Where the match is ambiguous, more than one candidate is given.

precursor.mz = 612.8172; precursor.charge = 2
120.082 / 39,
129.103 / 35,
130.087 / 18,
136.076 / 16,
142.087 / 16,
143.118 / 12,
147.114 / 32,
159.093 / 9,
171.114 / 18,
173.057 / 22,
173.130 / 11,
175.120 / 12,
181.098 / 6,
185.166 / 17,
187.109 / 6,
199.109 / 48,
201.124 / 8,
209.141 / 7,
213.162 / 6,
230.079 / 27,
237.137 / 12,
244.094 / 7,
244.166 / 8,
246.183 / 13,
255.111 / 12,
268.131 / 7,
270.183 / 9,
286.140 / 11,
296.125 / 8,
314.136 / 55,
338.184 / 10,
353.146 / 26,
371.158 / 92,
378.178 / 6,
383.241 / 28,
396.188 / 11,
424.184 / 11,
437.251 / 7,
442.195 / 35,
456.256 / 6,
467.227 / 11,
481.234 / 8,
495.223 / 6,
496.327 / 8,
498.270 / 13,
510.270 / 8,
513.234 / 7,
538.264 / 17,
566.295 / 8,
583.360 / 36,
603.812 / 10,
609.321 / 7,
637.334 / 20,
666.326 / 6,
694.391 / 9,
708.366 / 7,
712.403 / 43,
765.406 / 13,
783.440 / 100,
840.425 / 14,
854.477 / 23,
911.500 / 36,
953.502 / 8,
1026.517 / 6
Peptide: [Formyl]-LGDGAAESLHVK
Probability correct: 90%
Other contenders: n/a
PTMs: formylation on the N-terminus | Chemical formula: C52H85N15O19 | Share of listed intensity explained: 74% | Cleavages seen: 11 of 11 | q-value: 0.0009 | Order not fixed by the main ion series: none
Assignments:
m/z 129.10: y1-H2O
m/z 130.09: y1-NH3
m/z 142.09: b1
m/z 147.11: y1
m/z 171.11: a2
m/z 173.06: int. GD
m/z 173.13: int. SL-CO
m/z 181.10: b2-H2O
m/z 199.11: b2
m/z 201.12: int. SL
m/z 209.14: int. HV-CO
m/z 230.08: int. GDG
m/z 237.14: int. HV
m/z 244.09: int. DGA
m/z 246.18: y2
m/z 286.14: a3
m/z 296.13: b3-H2O
m/z 314.14: b3
m/z 338.18: int. SLH
m/z 353.15: b4-H2O
m/z 371.16: b4
m/z 383.24: y3
m/z 424.18: b5-H2O
m/z 437.25: int. SLHV
m/z 442.20: b5
m/z 456.26: y9++
m/z 467.23: int. ESLH
m/z 495.22: b6-H2O
m/z 496.33: y4
m/z 513.23: b6
m/z 583.36: y5
m/z 603.81: prec-H2O++
m/z 694.39: y6-H2O
m/z 712.40: y6
m/z 783.44: y7
m/z 854.48: y8
m/z 911.50: y9

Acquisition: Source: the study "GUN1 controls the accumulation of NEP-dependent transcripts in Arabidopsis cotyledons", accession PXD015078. Taxonomy: Arabidopsis thaliana. Sample details: strain: Col-0; genotype: wild type; material: seedlings (cotyledons); treatment: lincomycin; time: 6 days after sowing; extract: soluble protein fraction. The digest was prepared with trypsin. Acquisition instrument: Q Exactive.